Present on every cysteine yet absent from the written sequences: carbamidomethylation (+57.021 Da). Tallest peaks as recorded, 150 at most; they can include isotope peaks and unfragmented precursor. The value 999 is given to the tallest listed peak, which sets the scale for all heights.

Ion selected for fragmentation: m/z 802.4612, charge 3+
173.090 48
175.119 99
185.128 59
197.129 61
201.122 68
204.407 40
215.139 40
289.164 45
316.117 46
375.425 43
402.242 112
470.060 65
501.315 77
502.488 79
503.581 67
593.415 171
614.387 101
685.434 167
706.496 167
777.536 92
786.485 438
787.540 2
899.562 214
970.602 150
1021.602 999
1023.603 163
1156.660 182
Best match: RPLLIIAEDVEGEALTALVLNR
Est. probability: 99%
Monoisotopic mass: 2404.3690 Da; Precursor mass error: -3.0 ppm; Explained intensity: 85%; Measured neutral mass: 2404.362 Da; Order taken from the database: R1-I5, E8-D9, V10-E11, G12-E13
Assigned peaks: internal-TA = 173.090; y1 = 175.119; internal-IA = 185.128; internal-LT-H2O = 197.129; internal-LT = 215.139; y2 = 289.164; y3 = 402.242; y4 = 501.315; b5 = 593.415; y5 = 614.387; y6 = 685.434; b6 = 706.496; b7 = 777.536; y7 = 786.485; y8 = 899.562; y9 = 970.602; b9 = 1021.602; y11 = 1156.660

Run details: Sample organism: Schistosoma mansoni. Recorded for this sample: material: male posterior third (back end); time: adult, 45 days after mouse infection; sex: male. Digestion: trypsin.